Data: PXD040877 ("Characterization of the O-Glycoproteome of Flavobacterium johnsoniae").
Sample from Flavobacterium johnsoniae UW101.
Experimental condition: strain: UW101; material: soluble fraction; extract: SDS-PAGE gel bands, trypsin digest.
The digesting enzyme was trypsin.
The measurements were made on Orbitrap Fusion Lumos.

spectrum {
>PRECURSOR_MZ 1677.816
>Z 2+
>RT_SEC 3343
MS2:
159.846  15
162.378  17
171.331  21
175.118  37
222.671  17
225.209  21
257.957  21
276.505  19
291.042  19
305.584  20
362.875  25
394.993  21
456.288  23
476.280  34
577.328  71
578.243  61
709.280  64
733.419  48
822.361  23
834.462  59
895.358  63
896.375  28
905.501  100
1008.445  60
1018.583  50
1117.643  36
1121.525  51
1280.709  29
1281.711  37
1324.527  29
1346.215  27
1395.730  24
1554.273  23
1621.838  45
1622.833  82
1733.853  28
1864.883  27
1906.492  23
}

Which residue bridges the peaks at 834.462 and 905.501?
The step is 71.039; alanine (A) has residue mass 71.037 and matches it.

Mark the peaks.
y1+ +R 175.118; y4+ +TTV 476.280; y5+ +T 577.328; y7+ +GV 733.419; y8+ +T 834.462; y9+ +A 905.501; y10+ +I 1018.583; y11+ +V 1117.643; y12+ +Y 1280.709; y13+ +D 1395.730; y15+ +PE 1621.838; b5+ 578.243; b6+ +M 709.280; b7+ +W 895.358; b8+ +L 1008.445; b9+ +I 1121.525; y12+ iso1 1281.711; y15+ iso1 1622.833

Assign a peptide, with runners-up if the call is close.
  DYVEAMWLILQQDQPEDYVIATGVTTTVR | near certain, 99%

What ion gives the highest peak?
The annotation at m/z 905.501 is y9+, which stands for the last 9 residues (ATGVTTTVR), charge 1+.

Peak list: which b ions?
b5, b6, b7, b8 and b9.

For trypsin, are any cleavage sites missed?
None.

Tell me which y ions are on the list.
y1, y4, y5, y7, y8, y9, y10, y11, y12, y13 and y15.